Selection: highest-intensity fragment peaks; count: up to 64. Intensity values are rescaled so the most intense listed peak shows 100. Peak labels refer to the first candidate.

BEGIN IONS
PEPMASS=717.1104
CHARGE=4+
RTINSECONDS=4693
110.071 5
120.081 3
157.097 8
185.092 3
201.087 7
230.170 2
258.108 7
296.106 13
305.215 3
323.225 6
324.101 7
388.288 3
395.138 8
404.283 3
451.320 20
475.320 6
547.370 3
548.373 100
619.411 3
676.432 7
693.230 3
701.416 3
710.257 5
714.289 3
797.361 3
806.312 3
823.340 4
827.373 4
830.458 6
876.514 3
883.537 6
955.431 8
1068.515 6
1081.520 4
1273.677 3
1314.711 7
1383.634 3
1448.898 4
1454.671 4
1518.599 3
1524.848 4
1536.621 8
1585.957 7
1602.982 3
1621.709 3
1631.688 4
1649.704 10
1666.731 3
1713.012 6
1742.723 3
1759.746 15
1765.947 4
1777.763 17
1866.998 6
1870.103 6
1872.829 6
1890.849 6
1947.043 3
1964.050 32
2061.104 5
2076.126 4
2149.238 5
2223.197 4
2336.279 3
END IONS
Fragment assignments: 451.320 (y1) | 548.373 (y2) | 619.411 (y3) | 676.432 (y4) | 876.514 (y6) | 324.101 (b2) | 395.138 (b3) | 710.257 (b6) | 823.340 (b7) | 1536.621 (b14) | 1649.704 (b15) | 1777.763 (b16) | 1890.849 (b17) | 1866.998 (y15-H2O) | 693.230 (b6-NH3) | 806.312 (b7-NH3) | 1518.599 (b14-H2O) | 1631.688 (b15-H2O) | 1759.746 (b16-H2O) | 1872.829 (b17-H2O) | 296.106 (a2) | 1621.709 (a15) | 201.087 (internal-AE) | 258.108 (internal-AEG) | 110.071 (Imm-H) | 305.215 (tag ion)
Peptide call: C(cam)YASNNLGTAMSHEIQLVAEGAPK(tmtpro)
ID confidence: 0.99
Elemental formula: C116[13C]7H198N32[15N]2O40S2
Error: +0.1 ppm
Matched intensity: 59%
Backbone bonds with an ion: 13 of 23
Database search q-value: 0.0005
From protein: Neural cell adhesion molecule L1 (L1cam, Q05695)
Residues: 113-136
Protein's organism: Rattus norvegicus
Precursor neutral mass: 2864.412 Da
Residues whose order the peaks leave open: C1-Y2, S4-N6, G8-E14, A19-E20

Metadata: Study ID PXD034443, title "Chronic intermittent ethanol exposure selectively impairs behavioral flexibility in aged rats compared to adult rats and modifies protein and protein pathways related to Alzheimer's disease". The sample under study is from Rattus norvegicus. The sample: material: hippocampus; time: young adult (8 weeks old at start); tmt mix: ethanol gavage and water gavage rats; fraction: 18. The proteins were cleaved with trypsin. Measurements were performed with Q Exactive HF as the instrument.